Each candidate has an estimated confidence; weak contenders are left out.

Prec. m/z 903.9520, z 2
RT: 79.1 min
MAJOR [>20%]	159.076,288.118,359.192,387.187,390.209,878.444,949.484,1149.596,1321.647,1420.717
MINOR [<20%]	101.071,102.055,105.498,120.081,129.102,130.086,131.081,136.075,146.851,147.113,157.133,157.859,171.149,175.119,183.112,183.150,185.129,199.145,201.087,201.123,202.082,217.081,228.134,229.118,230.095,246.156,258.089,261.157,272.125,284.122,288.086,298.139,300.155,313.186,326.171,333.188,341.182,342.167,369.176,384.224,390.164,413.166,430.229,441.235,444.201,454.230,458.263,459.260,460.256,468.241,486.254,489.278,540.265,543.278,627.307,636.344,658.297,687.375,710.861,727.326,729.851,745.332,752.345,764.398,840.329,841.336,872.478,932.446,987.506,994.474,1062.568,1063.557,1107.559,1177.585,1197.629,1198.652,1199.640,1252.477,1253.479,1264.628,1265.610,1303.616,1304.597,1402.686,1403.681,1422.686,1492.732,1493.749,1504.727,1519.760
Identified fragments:
1321.65 → y13
288.12 → b3
387.19 → b4
949.48 → y9
1420.72 → y14
390.21 → y4
159.08 → b2
1149.60 → y11
359.19 → a4
878.44 → y8
1264.63 → y12
1062.57 → y10
489.28 → y5
636.34 → y6
229.12 → internal EV
486.25 → b5
175.12 → y1
201.12 → internal SI
764.40 → y7
101.07 → immonium Q
120.08 → immonium F
131.08 → a2
458.26 → a5
369.18 → b4-H2O
468.24 → b5-H2O
183.11 → internal SI-H2O
246.16 → y2
171.15 → internal VV-CO
745.33 → b8
102.06 → immonium E
201.09 → internal AE
300.16 → internal AEV
543.28 → b6
333.19 → y3
185.13 → internal IA
727.33 → b8-H2O
1403.68 → y14-NH3
658.30 → b7
272.13 → internal VGD
710.86 → y14++
157.13 → internal IA-CO
199.15 → internal VV
Likeliest peptide: SAEVVGDSIANQFVGSAR (confidence 99%)
Molecular formula: C76H123N23O28 | Protein's organism: Marchantia polymorpha

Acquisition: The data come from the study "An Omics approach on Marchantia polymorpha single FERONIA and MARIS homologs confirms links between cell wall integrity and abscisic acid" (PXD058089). Taxonomy: Marchantia polymorpha. Recorded for this sample: run type: fraction series; material: thallus with rhizoids; pooled conditions: Tak-1, Tak-2, Mpfer-1, Mpmri-1; extract: strong cation exchange fractionation; fraction: SCX fraction 5. Proteins were proteolysed with trypsin. Spectra were acquired by HCD fragmentation; the instrument was Q Exactive Plus.